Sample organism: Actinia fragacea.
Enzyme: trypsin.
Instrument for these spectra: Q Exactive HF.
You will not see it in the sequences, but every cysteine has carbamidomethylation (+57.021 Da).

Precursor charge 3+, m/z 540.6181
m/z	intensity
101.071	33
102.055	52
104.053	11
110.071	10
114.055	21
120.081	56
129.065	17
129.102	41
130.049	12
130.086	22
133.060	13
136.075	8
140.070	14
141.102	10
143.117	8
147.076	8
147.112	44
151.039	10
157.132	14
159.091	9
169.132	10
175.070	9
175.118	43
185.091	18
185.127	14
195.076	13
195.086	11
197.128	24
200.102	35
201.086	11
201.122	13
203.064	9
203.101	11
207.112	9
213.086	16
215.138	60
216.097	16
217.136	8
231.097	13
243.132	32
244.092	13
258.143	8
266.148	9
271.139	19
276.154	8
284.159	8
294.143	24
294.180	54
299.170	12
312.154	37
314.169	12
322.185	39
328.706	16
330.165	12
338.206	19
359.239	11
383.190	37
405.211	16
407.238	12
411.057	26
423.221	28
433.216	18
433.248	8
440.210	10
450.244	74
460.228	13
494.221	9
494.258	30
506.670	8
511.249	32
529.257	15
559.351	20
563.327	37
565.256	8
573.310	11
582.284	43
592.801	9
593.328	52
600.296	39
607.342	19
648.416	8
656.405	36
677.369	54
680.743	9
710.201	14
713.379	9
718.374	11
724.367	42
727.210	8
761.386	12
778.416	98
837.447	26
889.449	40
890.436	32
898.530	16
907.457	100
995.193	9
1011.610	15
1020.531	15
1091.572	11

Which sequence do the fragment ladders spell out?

The precursor, m/z 540.6181 with charge state 3+, has neutral mass 1618.832 Da.

For the y series, read from the C-terminus and start from water plus a proton (19.018):
y1 175.118: +156.100 = R
y2 322.185: +147.067 = F
y3 450.244: +128.059 = Q
y4 563.327: +113.083 = L/I
y5 677.369: +114.042 = N
y6 778.416: +101.047 = T
y7 907.457: +129.041 = E
y9 1091.572: +184.115 = a gap consistent with A + L/I
Between the last y ion and the whole peptide (MH+): 528.27 = an unresolved gap

Reading the b ions from the N-terminus, with a proton (1.007) as the start:
b2 231.097: +230.090 = a gap consistent with E + T, or M + V
b3 330.165: +99.068 = V
b5 529.257: +199.092 = a gap consistent with A + Q
b6 600.296: +71.039 = A
b7 713.379: +113.083 = L/I

Putting the steps together: [gap 230.090]V[gap 199.092]ALETNLQFR. This is not a full sequence. L stands for leucine or isoleucine, which have the same mass.

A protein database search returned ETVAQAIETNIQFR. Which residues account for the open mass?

230.090: ET, 230.090 by calculation
199.092: AQ, 199.096 by calculation
Calculated mass 1618.831 Da; observed 1618.832 Da.

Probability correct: 99%
Interpreted peaks:
101.07,imm Q
102.06,a1
120.08,imm F
157.13,internal AI-CO
175.12,y1
185.13,internal AI
200.10,internal AQ
201.12,internal TV
203.10,a2
213.09,b2-H2O
215.14,internal IE-CO
216.10,internal TN
231.10,b2
243.13,internal IE
271.14,internal AQA
299.17,internal VAQ
312.15,b3-H2O
314.17,internal AIE
322.19,y2
330.17,b3
383.19,b4-H2O
433.22,y3-NH3
450.24,y3
511.25,b5-H2O
529.26,b5
563.33,y4
582.28,b6-H2O
600.30,b6
677.37,y5
713.38,b7
761.39,y6-NH3
778.42,y6
889.45,y7-H2O
890.44,y7-NH3
907.46,y7
1091.57,y9